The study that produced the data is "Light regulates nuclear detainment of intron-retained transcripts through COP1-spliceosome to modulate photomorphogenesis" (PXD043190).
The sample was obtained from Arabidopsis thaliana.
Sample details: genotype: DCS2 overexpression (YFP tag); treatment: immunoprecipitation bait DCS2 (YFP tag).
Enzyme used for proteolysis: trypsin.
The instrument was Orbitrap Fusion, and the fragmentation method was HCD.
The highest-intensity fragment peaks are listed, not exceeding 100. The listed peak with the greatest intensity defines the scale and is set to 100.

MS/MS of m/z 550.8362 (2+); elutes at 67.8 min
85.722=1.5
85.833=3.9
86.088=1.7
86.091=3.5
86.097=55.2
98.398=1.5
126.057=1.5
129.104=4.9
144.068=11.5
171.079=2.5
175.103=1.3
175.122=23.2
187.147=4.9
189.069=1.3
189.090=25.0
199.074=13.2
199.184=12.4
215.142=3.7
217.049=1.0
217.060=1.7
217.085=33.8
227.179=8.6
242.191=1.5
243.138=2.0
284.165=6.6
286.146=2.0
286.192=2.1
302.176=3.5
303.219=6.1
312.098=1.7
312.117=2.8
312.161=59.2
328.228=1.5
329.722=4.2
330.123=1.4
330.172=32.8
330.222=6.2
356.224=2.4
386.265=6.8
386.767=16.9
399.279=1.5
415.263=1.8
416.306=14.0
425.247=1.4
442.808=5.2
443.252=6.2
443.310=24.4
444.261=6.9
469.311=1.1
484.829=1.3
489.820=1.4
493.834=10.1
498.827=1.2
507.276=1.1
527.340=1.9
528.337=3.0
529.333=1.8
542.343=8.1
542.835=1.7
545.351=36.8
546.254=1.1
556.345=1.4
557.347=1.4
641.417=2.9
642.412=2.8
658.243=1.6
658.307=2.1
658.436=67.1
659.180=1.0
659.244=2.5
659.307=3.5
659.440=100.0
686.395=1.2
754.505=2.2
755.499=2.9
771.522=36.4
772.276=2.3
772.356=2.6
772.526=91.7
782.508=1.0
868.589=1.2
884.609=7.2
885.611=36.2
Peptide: SELIIIKER
Posterior probability: 0.95
Mass error: -2.1 ppm
Share of listed intensity explained: 51%
Measured neutral mass: 1099.658 Da
Stretches of unproven order: S1-E2, I6-E8
Fragment annotation: 86.10 L/I immonium; 175.12 y1; 189.09 a2; 199.07 b2-H2O; 199.18 internal LI-CO; 215.14 internal EL-CO; 217.09 b2; 227.18 internal LI; 242.19 internal IK; 243.14 internal EL; 302.18 a3; 312.16 b3-H2O; 329.72 y5^2+; 330.17 b3; 356.22 internal ELI; 386.27 y6^2+; 425.25 b4-H2O; 442.81 y7^2+; 469.31 internal ELII; 527.34 y4-H2O; 545.35 y4; 556.35 b5; 658.44 y5; 771.52 y6; 884.61 y7